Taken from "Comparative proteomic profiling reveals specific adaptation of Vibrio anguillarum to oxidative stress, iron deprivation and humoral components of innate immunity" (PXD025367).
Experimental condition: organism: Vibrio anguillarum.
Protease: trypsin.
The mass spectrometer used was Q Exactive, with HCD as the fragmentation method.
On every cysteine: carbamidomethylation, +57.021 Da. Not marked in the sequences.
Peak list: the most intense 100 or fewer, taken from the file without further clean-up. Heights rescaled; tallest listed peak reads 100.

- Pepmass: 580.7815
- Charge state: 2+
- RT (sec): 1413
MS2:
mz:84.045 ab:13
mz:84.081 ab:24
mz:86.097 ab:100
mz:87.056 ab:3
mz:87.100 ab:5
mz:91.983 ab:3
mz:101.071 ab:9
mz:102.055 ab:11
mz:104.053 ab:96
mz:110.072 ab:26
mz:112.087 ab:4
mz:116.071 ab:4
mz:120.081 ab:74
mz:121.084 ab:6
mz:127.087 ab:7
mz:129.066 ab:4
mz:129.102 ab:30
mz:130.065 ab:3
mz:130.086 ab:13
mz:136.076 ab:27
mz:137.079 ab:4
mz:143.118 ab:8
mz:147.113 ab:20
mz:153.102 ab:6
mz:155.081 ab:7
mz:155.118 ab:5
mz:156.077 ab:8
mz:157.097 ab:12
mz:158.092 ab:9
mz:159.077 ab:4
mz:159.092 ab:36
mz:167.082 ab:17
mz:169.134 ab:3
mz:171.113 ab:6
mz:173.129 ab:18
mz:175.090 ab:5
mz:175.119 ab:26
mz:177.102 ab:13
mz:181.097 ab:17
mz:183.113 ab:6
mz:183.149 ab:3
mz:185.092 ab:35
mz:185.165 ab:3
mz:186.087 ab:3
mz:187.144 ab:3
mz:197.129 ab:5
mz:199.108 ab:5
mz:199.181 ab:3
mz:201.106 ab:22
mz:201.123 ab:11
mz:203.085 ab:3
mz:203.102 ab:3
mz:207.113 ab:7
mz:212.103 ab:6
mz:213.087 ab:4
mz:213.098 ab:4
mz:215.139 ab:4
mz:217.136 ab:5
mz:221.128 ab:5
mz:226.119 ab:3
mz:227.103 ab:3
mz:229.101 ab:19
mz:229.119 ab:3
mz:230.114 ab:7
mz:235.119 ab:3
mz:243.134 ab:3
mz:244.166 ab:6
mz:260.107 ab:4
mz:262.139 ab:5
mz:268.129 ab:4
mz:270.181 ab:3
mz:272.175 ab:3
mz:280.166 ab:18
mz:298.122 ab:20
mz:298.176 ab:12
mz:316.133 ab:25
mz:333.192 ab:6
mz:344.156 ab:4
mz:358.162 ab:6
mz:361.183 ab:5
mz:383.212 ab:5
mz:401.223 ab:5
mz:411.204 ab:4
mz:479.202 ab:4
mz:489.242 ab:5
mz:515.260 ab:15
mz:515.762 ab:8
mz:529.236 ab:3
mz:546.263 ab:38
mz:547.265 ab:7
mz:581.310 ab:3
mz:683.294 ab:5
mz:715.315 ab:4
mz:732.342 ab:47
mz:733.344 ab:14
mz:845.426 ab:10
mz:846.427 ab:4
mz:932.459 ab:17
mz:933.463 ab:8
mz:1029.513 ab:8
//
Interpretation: MPSIWGQGER (very high, 99%)
Calculated mass: 1159.5444 Da
Precursor error: +3.5 ppm
Matched intensity: 61%
Bonds covered: 8 of 9
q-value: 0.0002
Measured neutral mass: 1159.548 Da
Interpreted peaks: 84.045 [Imm-E-H2O] | 86.097 [Imm-L/I] | 87.100 [Imm-L/I isotope] | 101.071 [Imm-Q] | 102.055 [Imm-E] | 104.053 [Imm-M] | 112.087 [Imm-R-NH3] | 157.097 [int PS-CO] | 158.092 [y1-NH3] | 159.092 [Imm-W] | 167.082 [int PS-H2O] | 173.129 [int SI-CO] | 175.119 [y1] | 183.113 [int SI-H2O] | 185.092 [int PS] | 186.087 [int GQ] | 201.106 [a2] | 201.123 [int SI] | 229.101 [b2] | 280.166 [int PSI-H2O] | 298.122 [b3-H2O] | 298.176 [int PSI] | 316.133 [b3] | 344.156 [y3-NH3] | 358.162 [y6-NH3^2+] | 361.183 [y3] | 411.204 [b4-H2O] | 489.242 [y4] | 515.260 [y9^2+] | 515.762 [y9^2+ isotope] | 529.236 [y5-NH3] | 546.263 [y5] | 547.265 [y5 isotope] | 715.315 [y6-NH3] | 732.342 [y6] | 733.344 [y6 isotope] | 845.426 [y7] | 846.427 [y7 isotope] | 932.459 [y8] | 933.463 [y8 isotope] | 1029.513 [y9]